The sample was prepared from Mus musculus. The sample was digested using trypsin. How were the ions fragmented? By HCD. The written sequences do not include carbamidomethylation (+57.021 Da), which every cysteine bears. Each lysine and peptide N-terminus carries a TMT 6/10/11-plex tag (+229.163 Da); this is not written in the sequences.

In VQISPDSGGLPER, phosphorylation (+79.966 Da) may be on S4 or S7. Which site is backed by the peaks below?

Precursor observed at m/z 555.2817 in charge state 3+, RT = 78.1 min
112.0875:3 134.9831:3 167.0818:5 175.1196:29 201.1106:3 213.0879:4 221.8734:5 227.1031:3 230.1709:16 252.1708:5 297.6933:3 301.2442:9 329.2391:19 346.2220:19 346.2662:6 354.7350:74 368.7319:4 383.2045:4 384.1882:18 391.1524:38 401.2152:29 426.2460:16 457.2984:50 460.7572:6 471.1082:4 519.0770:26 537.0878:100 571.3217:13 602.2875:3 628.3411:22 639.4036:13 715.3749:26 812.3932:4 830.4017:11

Assigned site S4: VQIS(+79.97)PDSGGLPER. When tested against y7 at 715.3749 and y8 at 830.4017, the placement at S4 holds and the placement at S7 does not.

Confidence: 99%
What each peak is: 175.1196 (y1), 401.2152 (y3), 201.1106 (y3^2), 571.3217 (y5), 628.3411 (y6), 715.3749 (y7), 830.4017 (y8), 329.2391 (b1), 457.2984 (b2), 383.2045 (y3-18), 384.1882 (y3-17), 812.3932 (y8-18), 639.4036 (b4-98), 301.2442 (a1), 213.0879 (int PD), 227.1031 (int PE), 112.0875 (immonium R-17), 230.1709 (cleaved tag)